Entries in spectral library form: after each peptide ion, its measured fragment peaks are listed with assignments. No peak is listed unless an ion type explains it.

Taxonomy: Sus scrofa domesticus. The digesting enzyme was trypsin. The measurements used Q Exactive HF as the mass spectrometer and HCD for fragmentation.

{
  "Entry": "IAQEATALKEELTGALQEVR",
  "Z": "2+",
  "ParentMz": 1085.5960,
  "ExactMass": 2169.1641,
  "mass": [1728.957, 1657.919, 1556.865, 1485.827, 1372.746, 1244.651, 1184.619, 1115.607, 1077.086, 1076.587, 1055.577, 1029.056, 994.033, 993.532, 986.562, 873.479, 798.436, 772.432, 715.411, 685.350, 667.342, 644.372, 614.312, 596.304, 531.289, 513.266, 442.227, 400.181, 329.146, 313.188, 274.187, 258.109, 200.103, 175.119],
  "i": [23, 37, 46, 68, 100, 98, 13, 48, 30, 21, 15, 12, 19, 13, 35, 41, 13, 38, 11, 23, 26, 16, 13, 19, 11, 16, 17, 16, 27, 24, 29, 15, 11, 24],
  "annotation": ["y16", "y15", "y14", "y13", "y12", "y11", "b11", "y10", "parent-NH3²⁺", "parent-H2O²⁺", "b10", "y19²⁺", "y18²⁺ iso1", "y18²⁺", "y9", "y8", "b8", "y7", "y6", "b7", "b7-H2O", "y5", "b6", "b6-H2O", "y4", "b5", "b4", "internal AQEA", "internal AQE", "b3", "y2", "internal QE", "internal AQ", "y1"]
}
Chance of being right: 99%

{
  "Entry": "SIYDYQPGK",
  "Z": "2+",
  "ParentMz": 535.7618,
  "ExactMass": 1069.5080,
  "mass": [870.399, 707.334, 592.307, 570.222, 442.161, 412.219, 411.234, 301.187, 292.129, 283.176, 279.098, 251.103, 204.134, 201.124, 186.124, 173.129, 155.081, 147.113, 136.076, 130.086, 129.102, 101.072, 86.097, 84.081, 84.045],
  "i": [9, 6, 6, 2, 3, 4, 2, 51, 5, 3, 7, 3, 7, 13, 3, 100, 2, 6, 29, 3, 8, 3, 24, 4, 2],
  "annotation": ["y7", "y6", "y5", "internal YDYQ", "internal YDY", "y4-NH3", "y4-H2O", "y3", "internal YQ", "y3-H2O", "internal YD", "internal YD-CO", "y2", "b2", "y2-H2O", "a2", "internal PG", "y1", "Y immonium", "y1-NH3", "y1-H2O", "Q immonium", "L/I immonium", "K-NH3 immonium", "Q-NH3 immonium"]
}
Chance of being right: 99%

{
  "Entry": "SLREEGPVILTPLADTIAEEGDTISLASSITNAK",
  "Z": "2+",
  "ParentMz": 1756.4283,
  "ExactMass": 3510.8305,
  "mass": [2318.186, 2317.188, 2136.132, 2135.120, 2006.082, 1920.983, 1877.034, 1806.005, 1747.913, 1747.415, 1706.841, 1591.872, 1506.763, 1476.843, 1405.801, 1377.736, 1205.676, 1195.671, 1177.664, 1167.677, 1094.625, 1066.629, 991.544, 981.539, 953.538, 904.509, 868.454, 791.426, 720.391, 633.358, 615.310, 433.241, 332.193],
  "i": [41, 23, 24, 16, 16, 29, 14, 25, 53, 19, 17, 67, 13, 19, 19, 27, 46, 100, 18, 18, 53, 14, 44, 36, 15, 15, 25, 37, 41, 21, 39, 45, 15],
  "annotation": ["y23 iso1", "y23", "b20 iso1", "b20", "b19", "y19", "b18", "b17", "parent-NH3²⁺", "parent-H2O²⁺", "y17", "b15", "y15", "b14", "b13", "y14", "y12", "b11", "b11-H2O", "a11", "b10", "a10", "y10", "b9", "a9", "y9", "b8", "y8", "y7", "y6", "b5", "y4", "y3"]
}
Chance of being right: 99%

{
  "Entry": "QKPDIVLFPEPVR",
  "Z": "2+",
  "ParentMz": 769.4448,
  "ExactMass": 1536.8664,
  "mass": [1281.722, 1184.662, 1069.644, 956.555, 857.487, 760.933, 760.436, 744.404, 705.413, 664.370, 597.335, 580.311, 565.300, 538.322, 452.216, 425.239, 371.241, 354.214, 326.171, 240.134, 239.150, 213.087, 175.119],
  "i": [100, 6, 17, 21, 26, 13, 8, 24, 3, 4, 25, 4, 5, 7, 5, 9, 13, 6, 19, 43, 82, 15, 9],
  "annotation": ["y11", "y10", "y9", "y8", "y7", "parent-NH3²⁺", "parent-H2O²⁺", "y6", "y12²⁺", "b6-NH3", "y5", "y5-NH3", "b5-NH3", "internal PDIVL", "b4-NH3", "internal PDIV", "y3", "b3", "internal PDI", "b2-NH3", "b2-H2O", "internal PD", "y1"]
}
Chance of being right: 99%